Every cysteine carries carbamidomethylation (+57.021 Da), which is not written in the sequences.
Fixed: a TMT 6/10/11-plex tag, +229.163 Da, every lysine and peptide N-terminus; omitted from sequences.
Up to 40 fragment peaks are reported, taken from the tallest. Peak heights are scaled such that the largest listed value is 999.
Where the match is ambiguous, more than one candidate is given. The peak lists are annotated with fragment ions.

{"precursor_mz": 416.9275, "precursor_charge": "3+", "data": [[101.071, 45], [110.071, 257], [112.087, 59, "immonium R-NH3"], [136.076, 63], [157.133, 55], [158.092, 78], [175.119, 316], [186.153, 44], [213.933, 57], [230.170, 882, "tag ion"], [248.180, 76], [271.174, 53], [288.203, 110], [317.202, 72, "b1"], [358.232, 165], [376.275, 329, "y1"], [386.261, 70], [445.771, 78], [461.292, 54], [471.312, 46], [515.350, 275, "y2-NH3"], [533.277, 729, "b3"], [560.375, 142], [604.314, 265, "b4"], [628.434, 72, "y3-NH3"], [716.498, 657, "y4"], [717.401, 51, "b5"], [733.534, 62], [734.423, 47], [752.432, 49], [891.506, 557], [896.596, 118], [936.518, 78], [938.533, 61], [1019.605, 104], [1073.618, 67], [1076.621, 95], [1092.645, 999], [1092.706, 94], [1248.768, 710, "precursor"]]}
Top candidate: STDALRK
Conf.: 95%
Formula: C48[13C]8H99N13[15N]2O16 | Intensity explained: 50% | Backbone bonds with an ion: 5 of 6 | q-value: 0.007 | Protein's organism: Homo sapiens

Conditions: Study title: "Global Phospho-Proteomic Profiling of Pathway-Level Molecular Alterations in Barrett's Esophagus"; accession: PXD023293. The sample was taken from Homo sapiens. Conditions of this sample: material: esophageal biopsy; multiplexed: Barrett's esophagus, paired adjacent normal and non-Barrett's control biopsies. Digestion protease: trypsin. MS used: Q Exactive HF-X. The peak lists were processed by MaxQuant, which moves fragments of known charge to their 1+ m/z.